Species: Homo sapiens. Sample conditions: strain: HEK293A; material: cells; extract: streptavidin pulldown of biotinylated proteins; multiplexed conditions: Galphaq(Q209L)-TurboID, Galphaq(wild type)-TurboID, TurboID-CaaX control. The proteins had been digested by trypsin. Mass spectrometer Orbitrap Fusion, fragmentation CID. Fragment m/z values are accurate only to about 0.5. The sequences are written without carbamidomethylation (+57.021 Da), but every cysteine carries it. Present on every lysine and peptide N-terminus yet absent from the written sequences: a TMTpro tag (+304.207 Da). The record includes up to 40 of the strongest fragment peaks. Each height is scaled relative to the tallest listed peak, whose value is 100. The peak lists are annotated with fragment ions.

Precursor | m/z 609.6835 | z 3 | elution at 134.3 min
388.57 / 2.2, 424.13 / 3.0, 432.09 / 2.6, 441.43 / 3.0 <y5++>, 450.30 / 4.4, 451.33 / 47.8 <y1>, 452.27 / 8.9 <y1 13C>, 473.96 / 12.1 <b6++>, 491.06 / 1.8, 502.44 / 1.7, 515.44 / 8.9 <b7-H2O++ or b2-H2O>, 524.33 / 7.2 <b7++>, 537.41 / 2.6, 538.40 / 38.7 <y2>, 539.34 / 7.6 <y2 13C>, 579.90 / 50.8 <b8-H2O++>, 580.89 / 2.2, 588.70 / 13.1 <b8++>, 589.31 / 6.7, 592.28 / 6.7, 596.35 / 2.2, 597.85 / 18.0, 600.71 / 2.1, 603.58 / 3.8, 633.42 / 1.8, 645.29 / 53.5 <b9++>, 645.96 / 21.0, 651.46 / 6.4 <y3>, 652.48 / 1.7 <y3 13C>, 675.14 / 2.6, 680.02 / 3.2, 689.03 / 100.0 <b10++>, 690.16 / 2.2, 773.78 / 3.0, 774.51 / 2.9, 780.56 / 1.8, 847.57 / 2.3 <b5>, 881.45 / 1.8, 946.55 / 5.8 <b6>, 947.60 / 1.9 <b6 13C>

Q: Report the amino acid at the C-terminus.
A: K, lysine.

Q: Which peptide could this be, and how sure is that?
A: DLQDAVTELSK - 99%

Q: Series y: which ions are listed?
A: y1, y2, y3 and y5.

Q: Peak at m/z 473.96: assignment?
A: The ion observed at m/z 473.96 is b6++. It represents the first 6 residues (DLQDAV), charge 2+.

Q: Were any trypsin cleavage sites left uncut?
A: Count: 0.